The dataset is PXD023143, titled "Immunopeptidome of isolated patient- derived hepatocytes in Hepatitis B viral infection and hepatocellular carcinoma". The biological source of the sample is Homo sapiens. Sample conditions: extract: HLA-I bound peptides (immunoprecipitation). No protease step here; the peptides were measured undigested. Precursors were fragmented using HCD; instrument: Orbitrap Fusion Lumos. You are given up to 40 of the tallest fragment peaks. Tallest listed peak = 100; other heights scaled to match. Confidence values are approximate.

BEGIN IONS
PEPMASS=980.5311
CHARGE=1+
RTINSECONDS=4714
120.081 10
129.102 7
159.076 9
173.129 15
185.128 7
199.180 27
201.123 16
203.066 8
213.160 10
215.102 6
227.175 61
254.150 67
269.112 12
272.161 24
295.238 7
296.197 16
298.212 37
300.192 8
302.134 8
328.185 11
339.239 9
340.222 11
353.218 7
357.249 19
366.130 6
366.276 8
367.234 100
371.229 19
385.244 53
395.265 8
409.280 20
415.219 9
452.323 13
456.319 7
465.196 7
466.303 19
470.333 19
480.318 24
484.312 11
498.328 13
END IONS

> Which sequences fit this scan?
ILASIVDSY - high

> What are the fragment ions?
159.076 internal AS
173.129 internal SI-CO
185.128 internal LA
199.180 a2
201.123 internal SI
203.066 internal DS
213.160 internal IV
215.102 internal VD
227.175 b2
254.150 internal LAS-H2O
269.112 y2
272.161 internal LAS
298.212 b3
300.192 internal SIV
302.134 internal VDS
328.185 internal IVD
357.249 a4
366.130 y3-H2O
367.234 b4-H2O
371.229 internal ASIV
385.244 b4
415.219 internal SIVD
465.196 y4-H2O
470.333 a5
480.318 b5-H2O
498.328 b5

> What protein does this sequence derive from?
Eukaryotic translation initiation factor 3 subunit F (EIF3F, O00303), residues 98 to 106.

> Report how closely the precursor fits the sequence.
theoretical_mz=980.5299; error=+1.2 ppm.